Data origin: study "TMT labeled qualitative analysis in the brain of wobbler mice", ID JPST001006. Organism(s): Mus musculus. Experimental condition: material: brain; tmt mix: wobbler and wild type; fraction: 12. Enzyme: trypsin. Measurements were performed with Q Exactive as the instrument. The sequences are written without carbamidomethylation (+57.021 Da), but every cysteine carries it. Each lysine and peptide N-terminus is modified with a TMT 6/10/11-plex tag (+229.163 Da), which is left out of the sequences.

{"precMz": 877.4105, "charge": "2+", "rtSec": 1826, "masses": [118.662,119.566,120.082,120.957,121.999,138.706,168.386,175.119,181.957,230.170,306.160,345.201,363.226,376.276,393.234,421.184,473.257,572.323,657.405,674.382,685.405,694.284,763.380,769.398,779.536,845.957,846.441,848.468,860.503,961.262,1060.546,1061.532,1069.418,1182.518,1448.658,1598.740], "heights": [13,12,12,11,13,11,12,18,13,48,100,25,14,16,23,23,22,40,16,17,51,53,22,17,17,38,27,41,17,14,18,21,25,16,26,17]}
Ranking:
1) DQVIYPDSADDMR, probability 0.99
PTMs: only the fixed ones
Molecular formula: C71[13C]4H117N18[15N]O27S
Cleavages seen: 9 of 12
Protein's organism: Mus musculus
Measured neutral mass: 1752.806 Da
Fragment assignments:
- 306.160: y2+
- 694.284: y6+
- 685.405: b4+
- 230.170: cleaved tag
- 848.468: b5+
- 572.323: b3+
- 1448.658: b11+
- 345.201: b1+
- 1069.418: y9+
- 421.184: y3+
- 473.257: b2+
- 1060.546: b7+
- 175.119: y1+
- 1182.518: y10+